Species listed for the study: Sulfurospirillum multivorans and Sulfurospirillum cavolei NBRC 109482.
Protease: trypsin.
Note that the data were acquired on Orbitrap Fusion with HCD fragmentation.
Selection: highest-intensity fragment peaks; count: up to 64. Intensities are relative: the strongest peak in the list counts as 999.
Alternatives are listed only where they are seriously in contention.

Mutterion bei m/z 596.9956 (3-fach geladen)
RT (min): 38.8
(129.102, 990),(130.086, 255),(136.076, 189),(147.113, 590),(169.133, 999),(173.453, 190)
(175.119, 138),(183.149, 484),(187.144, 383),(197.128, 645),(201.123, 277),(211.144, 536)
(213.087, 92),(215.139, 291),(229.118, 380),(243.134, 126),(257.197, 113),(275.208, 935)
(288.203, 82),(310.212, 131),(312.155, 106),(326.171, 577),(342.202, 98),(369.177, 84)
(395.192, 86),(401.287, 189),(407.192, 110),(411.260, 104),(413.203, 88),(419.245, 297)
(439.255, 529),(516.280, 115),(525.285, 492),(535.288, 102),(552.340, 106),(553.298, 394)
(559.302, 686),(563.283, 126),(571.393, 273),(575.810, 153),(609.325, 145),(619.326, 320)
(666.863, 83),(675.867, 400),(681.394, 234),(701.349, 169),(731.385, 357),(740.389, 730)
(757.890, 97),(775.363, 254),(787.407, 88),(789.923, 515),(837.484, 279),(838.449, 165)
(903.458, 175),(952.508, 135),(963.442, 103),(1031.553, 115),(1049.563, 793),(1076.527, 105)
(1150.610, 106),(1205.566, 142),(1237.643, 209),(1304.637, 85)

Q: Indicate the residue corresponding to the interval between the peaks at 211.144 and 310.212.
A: Measured gap 99.068 versus residue mass 99.068: a match to valine (V).

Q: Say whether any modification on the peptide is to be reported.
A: No, there is none to report.

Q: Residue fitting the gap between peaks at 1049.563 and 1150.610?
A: Between the peaks lies a gap of 101.047, matching threonine (T), for which the residue mass is 101.048.

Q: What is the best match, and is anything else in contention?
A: LPVELSTPDGVKYDKK
Estimated confidence: confident, 99%

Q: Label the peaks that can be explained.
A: y1-H2O+ at 129.102, y1-NH3+ at 130.086, imm Y at 136.076, y1+ at 147.113, internal PV-CO at 169.133, a2+ at 183.149, internal PV at 197.128, internal LS at 201.123, b2+ at 211.144, internal PD at 213.087, internal EL-CO at 215.139, internal VE at 229.118, internal EL at 243.134, y2-H2O+ at 257.197, y2+ at 275.208, b3+ at 310.212, internal PVE at 326.171, internal VEL at 342.202, internal PDGV at 369.177, internal KYD at 407.192, a4+ at 411.260, y7++ at 419.245, b4+ at 439.255, y9-H2O++ at 516.280, y9++ at 525.285, y4-H2O+ at 535.288, b5+ at 552.340, y4+ at 553.298, y15+++ at 559.302, y10++ at 575.810, y11++ at 619.326, y12-H2O++ at 666.863, y12++ at 675.867, y5+ at 681.394, y13-H2O++ at 731.385, y13++ at 740.389, b14++ at 757.890, y14++ at 789.923, y15++ at 838.449, b9+ at 952.508, y9-H2O+ at 1031.553, y9+ at 1049.563, y10+ at 1150.610, y11+ at 1237.643